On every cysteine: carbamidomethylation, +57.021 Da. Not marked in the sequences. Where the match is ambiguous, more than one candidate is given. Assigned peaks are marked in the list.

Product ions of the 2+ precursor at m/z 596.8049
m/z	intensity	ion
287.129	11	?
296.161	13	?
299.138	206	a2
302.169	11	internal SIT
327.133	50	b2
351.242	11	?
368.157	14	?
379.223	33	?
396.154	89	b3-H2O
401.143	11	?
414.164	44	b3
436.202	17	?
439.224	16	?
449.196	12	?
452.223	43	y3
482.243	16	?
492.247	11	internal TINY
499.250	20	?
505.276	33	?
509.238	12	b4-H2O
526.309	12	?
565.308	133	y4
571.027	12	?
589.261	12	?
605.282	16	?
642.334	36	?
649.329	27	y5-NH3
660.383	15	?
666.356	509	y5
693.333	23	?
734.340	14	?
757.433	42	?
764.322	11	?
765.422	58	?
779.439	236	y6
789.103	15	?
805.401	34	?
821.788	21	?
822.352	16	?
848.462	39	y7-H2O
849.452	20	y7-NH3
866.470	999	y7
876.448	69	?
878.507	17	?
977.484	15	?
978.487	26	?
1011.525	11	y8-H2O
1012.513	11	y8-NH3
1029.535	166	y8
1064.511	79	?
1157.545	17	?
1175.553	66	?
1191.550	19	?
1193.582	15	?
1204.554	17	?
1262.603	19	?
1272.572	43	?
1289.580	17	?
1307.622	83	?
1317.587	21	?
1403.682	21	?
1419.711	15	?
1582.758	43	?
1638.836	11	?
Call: YYSITINYR [99%]
Mods: none; Share of listed intensity explained: 69%; Bonds covered: 6 of 8; Protein match: 26S proteasome non-ATPase regulatory subunit 14 (Psmd14, O35593); Position in protein: 200-208; Measured neutral mass: 1191.595 Da

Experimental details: The analysed material came from Mus musculus. The study examines the role of Lima1 in mouse embryos and pluripotent stem cells, including its control by the naive pluripotency circuit and its function in membrane blebbing and mitochondrial energetics. This proteomics dataset identifies potential Lima1 interactors by proximity-dependent biotinylation followed by enrichment of biotinylated peptides. The sample: treatment: proximity-dependent biotinylation of Lima1 interactors; extract: anti-biotin antibody enrichment of biotinylated peptides. Proteolytic enzyme: trypsin. The spectra were recorded on timsTOF Pro. Processing: isotope clusters collapsed and converted to charge 1; other peaks left as measured.